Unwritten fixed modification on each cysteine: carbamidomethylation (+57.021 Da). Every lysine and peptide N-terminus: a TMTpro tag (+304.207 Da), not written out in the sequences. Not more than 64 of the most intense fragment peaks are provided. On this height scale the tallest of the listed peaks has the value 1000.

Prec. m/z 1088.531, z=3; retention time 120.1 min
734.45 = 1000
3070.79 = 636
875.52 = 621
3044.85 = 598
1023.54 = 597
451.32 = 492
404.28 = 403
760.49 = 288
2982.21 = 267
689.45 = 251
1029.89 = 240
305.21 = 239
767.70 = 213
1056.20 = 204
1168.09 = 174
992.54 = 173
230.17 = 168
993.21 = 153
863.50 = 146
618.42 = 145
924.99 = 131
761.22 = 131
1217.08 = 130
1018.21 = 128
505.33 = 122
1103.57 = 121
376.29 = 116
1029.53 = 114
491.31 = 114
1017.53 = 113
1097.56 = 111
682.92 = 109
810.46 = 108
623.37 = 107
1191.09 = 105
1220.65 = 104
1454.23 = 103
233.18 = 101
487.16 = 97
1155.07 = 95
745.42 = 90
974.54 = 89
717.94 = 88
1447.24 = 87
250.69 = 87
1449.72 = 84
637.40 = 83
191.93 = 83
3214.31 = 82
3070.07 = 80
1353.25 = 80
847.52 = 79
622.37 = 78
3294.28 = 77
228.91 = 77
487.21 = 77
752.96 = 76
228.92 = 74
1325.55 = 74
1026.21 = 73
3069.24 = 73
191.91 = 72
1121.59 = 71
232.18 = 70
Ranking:
1. VTLAANGKS(+79.97)ADCS(+79.97)VEEEPWK [very strong]
Elemental formula: C117[13C]21H224N28[15N]6O49P2S
Explained intensity: 35%
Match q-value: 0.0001
Protein match: Excitatory amino acid transporter 2 (Slc1a2, P43006)
Position in protein: 550-569
Organism: Mus musculus
Precursor neutral mass: 3262.571 Da
Peak annotations: 734.45 -> y(3); 451.32 -> y(1); 404.28 -> b(1); 760.49 -> b(5); 689.45 -> b(4); 305.21 -> whole tag; 992.54 -> y(5); 863.50 -> y(4); 618.42 -> b(3); 505.33 -> b(2); 1103.57 -> y(6)-H2O; 376.29 -> a(1); 1220.65 -> y(7); 974.54 -> y(5)-H2O; 637.40 -> y(2); 487.21 -> int(VEEE); 1121.59 -> y(6)

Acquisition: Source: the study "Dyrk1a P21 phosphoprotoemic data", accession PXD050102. The sample was taken from Mus musculus. Conditions of this sample: material: whole brain; time: postnatal day 21; extract: phosphopeptide immunoaffinity enrichment. The enzyme used for digestion was trypsin. MS/MS on Orbitrap Fusion, fragmentation by HCD.